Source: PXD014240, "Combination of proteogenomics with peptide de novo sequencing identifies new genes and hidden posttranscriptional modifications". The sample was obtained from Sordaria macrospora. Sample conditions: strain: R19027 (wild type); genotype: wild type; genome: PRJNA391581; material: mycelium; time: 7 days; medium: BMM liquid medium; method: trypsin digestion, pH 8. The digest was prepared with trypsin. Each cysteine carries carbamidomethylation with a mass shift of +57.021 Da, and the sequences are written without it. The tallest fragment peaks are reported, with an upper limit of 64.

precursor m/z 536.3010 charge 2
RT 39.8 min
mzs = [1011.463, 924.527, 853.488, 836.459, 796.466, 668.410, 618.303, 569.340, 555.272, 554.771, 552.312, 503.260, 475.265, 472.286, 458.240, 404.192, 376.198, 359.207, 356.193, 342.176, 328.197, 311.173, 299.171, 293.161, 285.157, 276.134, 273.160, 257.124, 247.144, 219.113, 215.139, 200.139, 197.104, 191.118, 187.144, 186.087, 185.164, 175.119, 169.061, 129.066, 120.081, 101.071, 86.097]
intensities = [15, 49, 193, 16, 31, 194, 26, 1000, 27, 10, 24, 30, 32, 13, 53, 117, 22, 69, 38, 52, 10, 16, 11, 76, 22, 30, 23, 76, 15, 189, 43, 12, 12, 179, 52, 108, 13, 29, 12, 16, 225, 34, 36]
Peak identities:
Imm-L/I	86.097
Imm-Q	101.071
Imm-F	120.081
int(AG)	129.066
y1	175.119
int(GQ)	186.087
a2	191.118
b2	219.113
int(AGQ)	257.124
b3	276.134
int(GQV)	285.157
y3-NH3	342.176
int(AGQV)	356.193
y3	359.207
a4	376.198
b4	404.192
y4	472.286
a5	475.265
b5	503.260
y5-NH3	552.312
y5	569.340
y6	668.410
y7	796.466
y8-NH3	836.459
y8	853.488
y9	924.527
Proposed peptides:
  FAGQVPLPSR	99%
Mods: none; Precursor error: +0.2 ppm; Share of listed intensity explained: 87%; Source protein: Deubiquitination-protection protein dph1 (SMACR_00410, A0A8S8ZWH7); Location: 128-137; Taxon: Sordaria macrospora